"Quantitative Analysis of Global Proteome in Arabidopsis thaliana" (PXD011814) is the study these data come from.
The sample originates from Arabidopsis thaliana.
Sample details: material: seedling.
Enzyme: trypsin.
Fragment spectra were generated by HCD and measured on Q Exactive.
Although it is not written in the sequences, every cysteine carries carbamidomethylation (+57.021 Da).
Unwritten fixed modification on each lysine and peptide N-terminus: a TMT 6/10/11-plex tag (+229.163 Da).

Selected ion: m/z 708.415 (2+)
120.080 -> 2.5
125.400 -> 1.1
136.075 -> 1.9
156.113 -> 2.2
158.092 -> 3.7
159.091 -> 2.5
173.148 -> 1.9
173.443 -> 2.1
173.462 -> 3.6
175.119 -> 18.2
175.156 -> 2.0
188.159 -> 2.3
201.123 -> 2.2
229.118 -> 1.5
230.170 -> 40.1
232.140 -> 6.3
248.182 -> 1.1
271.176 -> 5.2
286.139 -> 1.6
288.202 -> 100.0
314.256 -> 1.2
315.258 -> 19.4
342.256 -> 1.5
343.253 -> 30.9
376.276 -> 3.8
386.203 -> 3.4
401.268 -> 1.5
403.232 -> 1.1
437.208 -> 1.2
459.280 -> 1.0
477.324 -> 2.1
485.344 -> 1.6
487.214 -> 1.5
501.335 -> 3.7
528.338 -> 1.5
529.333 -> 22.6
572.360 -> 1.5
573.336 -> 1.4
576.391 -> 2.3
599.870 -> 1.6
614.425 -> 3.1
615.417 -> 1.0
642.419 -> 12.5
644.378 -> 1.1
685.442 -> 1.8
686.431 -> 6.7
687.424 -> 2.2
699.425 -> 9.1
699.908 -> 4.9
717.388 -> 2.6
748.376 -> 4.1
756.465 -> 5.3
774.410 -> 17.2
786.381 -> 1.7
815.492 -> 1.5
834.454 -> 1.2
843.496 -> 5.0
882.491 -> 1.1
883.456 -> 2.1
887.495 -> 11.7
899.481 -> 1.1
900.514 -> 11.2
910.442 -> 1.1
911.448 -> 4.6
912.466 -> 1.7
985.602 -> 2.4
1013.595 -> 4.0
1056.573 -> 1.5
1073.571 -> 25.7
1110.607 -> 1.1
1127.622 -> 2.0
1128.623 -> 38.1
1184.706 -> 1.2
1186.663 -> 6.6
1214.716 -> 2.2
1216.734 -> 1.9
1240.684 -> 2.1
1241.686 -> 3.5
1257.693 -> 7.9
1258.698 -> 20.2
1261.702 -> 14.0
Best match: IWIGGSGIDLR, high, 99%
Chemical formula: C62[13C]4H107N16[15N]O17
Share of listed intensity explained: 72%
Bond coverage: 10 of 10
Peptide ends: one end was not made by the enzyme
Explained peaks: 288.202 y2; 230.170 tag ion; 1128.623 b9; 343.253 b1; 1073.571 y10; 529.333 b2; 315.258 a1; 175.119 y1; 774.410 y8; 642.419 b3; 887.495 y9; 900.514 b7; 756.465 b5; 271.176 y2-NH3; 843.496 b6; 1013.595 b8; 158.092 y1-NH3; 501.335 a2; 386.203 y3-NH3; 614.425 a3; 717.388 y7; 159.091 Imm-W; 985.602 a8; 201.123 int(ID-CO); 286.139 int(GID); 229.118 int(ID); 815.492 a6; 573.336 y5; 1110.607 b9-H2O; 403.232 y3